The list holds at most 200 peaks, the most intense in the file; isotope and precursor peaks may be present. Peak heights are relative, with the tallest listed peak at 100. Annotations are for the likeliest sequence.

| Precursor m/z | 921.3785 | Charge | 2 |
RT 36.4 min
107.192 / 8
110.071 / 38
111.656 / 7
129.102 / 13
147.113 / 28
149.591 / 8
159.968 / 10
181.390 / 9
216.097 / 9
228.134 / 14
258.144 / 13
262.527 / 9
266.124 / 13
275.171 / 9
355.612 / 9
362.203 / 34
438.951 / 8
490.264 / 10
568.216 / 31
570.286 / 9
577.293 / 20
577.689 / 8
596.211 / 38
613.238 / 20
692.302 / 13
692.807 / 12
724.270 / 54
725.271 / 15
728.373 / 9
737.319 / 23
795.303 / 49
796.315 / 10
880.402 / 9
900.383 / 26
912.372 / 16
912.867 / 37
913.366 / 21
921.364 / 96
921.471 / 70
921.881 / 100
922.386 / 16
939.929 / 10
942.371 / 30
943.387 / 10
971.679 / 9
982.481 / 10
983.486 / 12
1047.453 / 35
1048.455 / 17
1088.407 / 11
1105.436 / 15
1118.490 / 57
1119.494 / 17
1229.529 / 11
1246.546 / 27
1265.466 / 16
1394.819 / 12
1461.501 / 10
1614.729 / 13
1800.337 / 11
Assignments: 147.113 is y1, 275.171 is y2, 362.203 is y3, 490.264 is y4, 577.293 is y5, 737.319 is y6, 900.383 is y7, 1047.453 is y8, 1118.490 is y9, 1246.546 is y10, 692.302 is y11++, 596.211 is b5, 724.270 is b6, 795.303 is b7, 942.371 is b8, 1105.436 is b9, 1265.466 is b10, 129.102 is y1-H2O, 258.144 is y2-NH3, 1229.529 is y10-NH3, 1088.407 is b9-NH3, 568.216 is a5, 912.372 is precursor-H2O++, 912.867 is precursor-NH3++, 216.097 is int(SQ), 266.124 is int(HQ), 110.071 is immonium H, 692.807 is y11++ M+1, 725.271 is b6 M+1, 913.366 is precursor-NH3++ M+1, 1048.455 is y8 M+1, 1119.494 is y9 M+1
Peptide candidates:
1. C[+39.9949]SVEHQAFYC[+57.0215]SQSQK [70%]
2. something else [30%]
Measured neutral mass: 1840.742 Da

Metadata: Sample origin: Actinia fragacea. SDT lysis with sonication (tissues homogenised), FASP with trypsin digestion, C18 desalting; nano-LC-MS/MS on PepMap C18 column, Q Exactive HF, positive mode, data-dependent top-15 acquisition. Recorded for this sample: material: nematocysts; extract: SDT buffer protein extract, trypsin digest. Enzyme used for proteolysis: trypsin. MS used: Q Exactive HF.